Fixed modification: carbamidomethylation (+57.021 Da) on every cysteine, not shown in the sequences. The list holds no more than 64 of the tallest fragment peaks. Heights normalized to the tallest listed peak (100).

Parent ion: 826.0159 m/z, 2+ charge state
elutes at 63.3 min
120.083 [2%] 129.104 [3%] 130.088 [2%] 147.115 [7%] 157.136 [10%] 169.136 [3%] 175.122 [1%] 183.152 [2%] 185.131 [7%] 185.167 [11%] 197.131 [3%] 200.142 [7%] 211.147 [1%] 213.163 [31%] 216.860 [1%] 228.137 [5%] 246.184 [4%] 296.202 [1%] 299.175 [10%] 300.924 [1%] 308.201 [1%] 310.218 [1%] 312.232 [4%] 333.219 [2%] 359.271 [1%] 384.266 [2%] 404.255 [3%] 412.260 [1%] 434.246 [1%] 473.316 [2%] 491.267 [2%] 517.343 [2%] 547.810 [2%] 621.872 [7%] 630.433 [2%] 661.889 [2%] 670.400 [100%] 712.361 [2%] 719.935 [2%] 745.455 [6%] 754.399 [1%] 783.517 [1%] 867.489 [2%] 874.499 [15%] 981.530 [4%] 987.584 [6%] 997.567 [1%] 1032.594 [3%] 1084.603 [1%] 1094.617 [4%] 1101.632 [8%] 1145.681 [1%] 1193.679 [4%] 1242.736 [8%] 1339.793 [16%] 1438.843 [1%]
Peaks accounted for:
147.115  y1
246.184  y2
359.271  y3
473.316  y4
1032.594  y9
1145.681  y10
1242.736  y11
621.872  y11 2+
1339.793  y12
670.400  y12 2+
719.935  y13 2+
213.163  b2
312.232  b3
129.104  y1-H2O
130.088  y1-NH3
661.889  y12-NH3 2+
185.167  a2
169.136  internal VP-CO
183.152  internal PL-CO
197.131  internal VP
200.142  internal IN-CO
211.147  internal PL
228.137  internal IN
296.202  internal VVP
308.201  internal PPL
120.083  imm. F
Sequence: IVVPPLGNQFINLVK
Confidence: near certain, 99%
Modified residues: none
Elemental formula: C79H131N19O19
Calculated mass: 1649.9869 Da
Share of listed intensity explained: 68%
Bonds covered: 9 of 14
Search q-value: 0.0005
Source protein: Amino acid ABC transporter permease (glnM, A0A1D2LU45)
Protein positions: 141-155
Observed mass: 1650.017 Da
Residues the ladder does not order: I1-V2, G7-I11

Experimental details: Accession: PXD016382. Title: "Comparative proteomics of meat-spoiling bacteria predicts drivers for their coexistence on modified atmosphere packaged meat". Recorded for this sample: material: bacterial cells; medium: meat simulation medium; time: exponential growth phase. Enzyme used for proteolysis: trypsin. MS instrument: Q Exactive HF-X | fragmentation: HCD.